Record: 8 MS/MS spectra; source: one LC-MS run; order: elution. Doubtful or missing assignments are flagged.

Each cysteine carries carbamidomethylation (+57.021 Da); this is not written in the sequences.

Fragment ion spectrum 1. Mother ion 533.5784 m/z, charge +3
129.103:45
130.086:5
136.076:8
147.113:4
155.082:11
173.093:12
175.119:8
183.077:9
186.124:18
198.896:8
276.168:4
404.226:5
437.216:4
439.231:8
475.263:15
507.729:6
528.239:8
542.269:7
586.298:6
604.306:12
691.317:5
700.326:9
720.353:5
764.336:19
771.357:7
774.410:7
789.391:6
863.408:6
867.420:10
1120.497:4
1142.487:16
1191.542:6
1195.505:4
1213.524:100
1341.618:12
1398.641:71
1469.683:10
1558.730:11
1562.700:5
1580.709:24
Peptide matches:
* EAGKAEQVCEAQTR with a sodium ion in place of a proton (+21.982 Da); the site is not settled (confidence 0.90)
Peak annotations: {"a2": 173.093, "y1": 175.119, "b2-H2O": 183.077, "internal GK": 186.124, "y2": 276.168, "y3": 404.226, "b5-H2O": 439.231, "y4": 475.263, "y5-H2O": 586.298, "y5": 604.306, "y12-NH3++": 691.317, "y6": 764.336, "y7": 863.408, "y9": 1142.487, "b11": 1195.505, "y10": 1213.524, "y11": 1341.618, "y12": 1398.641, "y13": 1469.683}

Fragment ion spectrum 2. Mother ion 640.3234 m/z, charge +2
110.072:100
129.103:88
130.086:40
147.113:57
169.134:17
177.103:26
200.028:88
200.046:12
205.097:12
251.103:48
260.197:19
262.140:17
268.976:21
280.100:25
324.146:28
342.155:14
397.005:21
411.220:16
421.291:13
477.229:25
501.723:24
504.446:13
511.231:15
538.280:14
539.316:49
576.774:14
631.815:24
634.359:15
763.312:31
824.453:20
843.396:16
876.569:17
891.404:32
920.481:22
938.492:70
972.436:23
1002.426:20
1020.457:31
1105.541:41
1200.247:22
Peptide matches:
* GFHNVADKELK plus a sodium ion in place of a proton (+21.982 Da), site not determined (confidence 0.90)
Peak annotations: {"imm(H)": 110.072, "y1-H2O": 129.103, "y1-NH3": 130.086, "y1": 147.113, "a2": 177.103, "b2": 205.097, "y2": 260.197, "b3-H2O": 324.146, "b3": 342.155, "b9-H2O++": 501.723, "y9++": 538.280, "prec-NH3++": 631.815, "b7": 763.312, "y7": 824.453, "b8": 891.404, "y8-H2O": 920.481, "y8": 938.492, "b9": 1020.457}

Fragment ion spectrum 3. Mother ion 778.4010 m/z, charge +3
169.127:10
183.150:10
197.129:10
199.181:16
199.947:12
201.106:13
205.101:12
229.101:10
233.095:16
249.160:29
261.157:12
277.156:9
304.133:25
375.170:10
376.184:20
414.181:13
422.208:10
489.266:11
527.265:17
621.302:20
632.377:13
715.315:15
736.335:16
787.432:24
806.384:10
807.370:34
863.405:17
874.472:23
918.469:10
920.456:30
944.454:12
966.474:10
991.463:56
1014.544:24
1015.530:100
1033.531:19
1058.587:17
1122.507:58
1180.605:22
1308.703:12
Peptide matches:
* YLGGAHTFQM[Oxidation]PVPMANIIN[Deamidated]GGK (confidence 0.35)
Peak annotations: {"a2": 249.160, "y3": 261.157, "b2": 277.156, "y4": 376.184, "internal PMAN": 414.181, "y5": 489.266, "internal PMANI": 527.265, "y8": 787.432, "y9": 918.469, "y10": 1015.530, "b10": 1122.507}

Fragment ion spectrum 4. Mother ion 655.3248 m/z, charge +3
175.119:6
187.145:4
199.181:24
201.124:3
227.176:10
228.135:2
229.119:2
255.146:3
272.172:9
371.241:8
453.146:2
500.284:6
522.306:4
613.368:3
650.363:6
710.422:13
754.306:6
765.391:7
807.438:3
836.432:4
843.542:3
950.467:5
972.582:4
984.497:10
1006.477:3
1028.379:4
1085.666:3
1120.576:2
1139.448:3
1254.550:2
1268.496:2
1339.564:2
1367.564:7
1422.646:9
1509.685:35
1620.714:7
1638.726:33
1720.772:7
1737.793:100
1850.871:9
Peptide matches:
* LIVESGLMDCNPIEVPR plus a sodium ion in place of a proton (+21.982 Da), site not determined (confidence 0.90)
Peak annotations: {"y1": 175.119, "a2": 199.181, "internal VE-CO": 201.124, "b2": 227.176, "internal VE": 229.119, "y2-NH3": 255.146, "y2": 272.172, "y3": 371.241, "y4": 500.284, "y5": 613.368, "y6": 710.422, "y7-NH3": 807.438, "y8": 984.497, "b11": 1254.550, "y12": 1422.646, "y13": 1509.685, "y14-H2O": 1620.714, "y14": 1638.726, "y15-NH3": 1720.772, "y15": 1737.793, "y16": 1850.871}

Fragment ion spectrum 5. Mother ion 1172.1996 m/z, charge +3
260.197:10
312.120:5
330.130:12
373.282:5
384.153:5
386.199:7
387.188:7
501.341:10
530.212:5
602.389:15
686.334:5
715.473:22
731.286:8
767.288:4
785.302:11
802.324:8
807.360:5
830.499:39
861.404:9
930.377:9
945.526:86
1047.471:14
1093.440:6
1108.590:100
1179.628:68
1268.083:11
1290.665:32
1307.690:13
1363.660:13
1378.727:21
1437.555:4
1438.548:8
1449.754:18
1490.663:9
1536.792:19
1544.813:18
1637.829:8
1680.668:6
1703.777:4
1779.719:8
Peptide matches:
* AEEAENSAQYEQSYGGYTSAAQAYN[Deamidated]DLTQIIK (confidence 0.99)
Peak annotations: {"y2": 260.197, "b3-H2O": 312.120, "b3": 330.130, "y3": 373.282, "y4": 501.341, "b5": 530.212, "y5": 602.389, "y6": 715.473, "b7": 731.286, "b8-NH3": 785.302, "b8": 802.324, "y7": 830.499, "b9": 930.377, "y8": 945.526, "b10": 1093.440, "y9": 1108.590, "y10": 1179.628, "y11-NH3": 1290.665, "y11": 1307.690, "y12": 1378.727, "y13": 1449.754, "y14": 1536.792, "y15": 1637.829}

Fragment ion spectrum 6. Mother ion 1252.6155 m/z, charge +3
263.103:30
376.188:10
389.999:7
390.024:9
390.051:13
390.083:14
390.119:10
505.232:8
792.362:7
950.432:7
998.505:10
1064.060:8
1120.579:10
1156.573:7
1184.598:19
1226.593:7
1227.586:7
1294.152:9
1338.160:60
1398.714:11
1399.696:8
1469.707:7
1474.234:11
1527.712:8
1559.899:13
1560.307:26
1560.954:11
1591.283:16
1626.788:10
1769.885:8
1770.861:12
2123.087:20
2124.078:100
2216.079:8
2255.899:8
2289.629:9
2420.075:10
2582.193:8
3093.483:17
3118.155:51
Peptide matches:
* DFIEASFGTISGYGAN[Deamidated]GAIIHYAPRPETCATLEPK with an M+1 precursor (confidence 0.70)
* DFIEASFGTISGYGANGAIIHYAPRPETCATLEPK with an M+2 precursor (confidence 0.20)
Peak annotations for the leading candidate: {"b2": 263.103, "b3": 376.188, "b4": 505.232, "b7-H2O": 792.362, "b9-H2O": 950.432, "y17++": 998.505, "b24++": 1227.586, "y24++": 1294.152, "y12": 1398.714, "y15": 1769.885, "y19": 2124.078}

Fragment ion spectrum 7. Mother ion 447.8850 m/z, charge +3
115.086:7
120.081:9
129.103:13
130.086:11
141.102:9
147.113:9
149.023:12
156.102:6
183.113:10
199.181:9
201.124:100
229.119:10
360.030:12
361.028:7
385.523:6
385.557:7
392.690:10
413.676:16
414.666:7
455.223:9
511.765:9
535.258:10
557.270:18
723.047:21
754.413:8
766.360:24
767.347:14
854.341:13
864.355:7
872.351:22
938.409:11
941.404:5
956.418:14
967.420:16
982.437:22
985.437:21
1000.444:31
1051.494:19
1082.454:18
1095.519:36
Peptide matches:
* DLITDVLCNIK with a calcium ion in place of two protons (+37.947 Da) (unlocalised) (confidence 0.40)
Peak annotations: {"y1-H2O": 129.103, "y1-NH3": 130.086, "y1": 147.113, "a2": 201.124, "b2": 229.119, "y9++": 557.270, "y8-H2O": 982.437, "y8": 1000.444, "b9": 1082.454, "y9-H2O": 1095.519}

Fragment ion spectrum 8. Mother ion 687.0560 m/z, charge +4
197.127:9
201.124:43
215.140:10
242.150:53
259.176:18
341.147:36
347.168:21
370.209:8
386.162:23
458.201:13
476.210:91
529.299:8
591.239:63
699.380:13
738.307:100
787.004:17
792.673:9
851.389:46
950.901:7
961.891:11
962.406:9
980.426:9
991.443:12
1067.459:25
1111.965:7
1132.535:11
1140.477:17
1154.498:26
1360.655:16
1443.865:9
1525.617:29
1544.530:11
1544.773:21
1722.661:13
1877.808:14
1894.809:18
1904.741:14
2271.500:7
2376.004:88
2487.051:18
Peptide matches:
* AGLQPGADISIALDCASSELFDEGDR plus a calcium ion in place of two protons (+37.947 Da), site not determined (confidence 0.90)
Peak annotations: {"internal IS": 201.124, "b3": 242.150, "internal PGAD": 341.147, "y3": 347.168, "b4": 370.209, "y4-H2O": 458.201, "y4": 476.210, "y5": 591.239, "y6": 738.307, "y7": 851.389, "y17++": 961.891, "y8": 980.426, "y9": 1067.459, "y10": 1154.498, "b14": 1360.655, "y15": 1722.661, "b19-NH3": 1877.808, "b19": 1894.809, "y22": 2376.004, "y23-NH3": 2487.051}

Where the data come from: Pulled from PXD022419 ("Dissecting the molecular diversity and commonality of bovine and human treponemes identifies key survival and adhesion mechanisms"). Experimental condition: organism: Treponema phagedenis; material: cell pellet. enzyme=trypsin. Spectrometer: Q Exactive.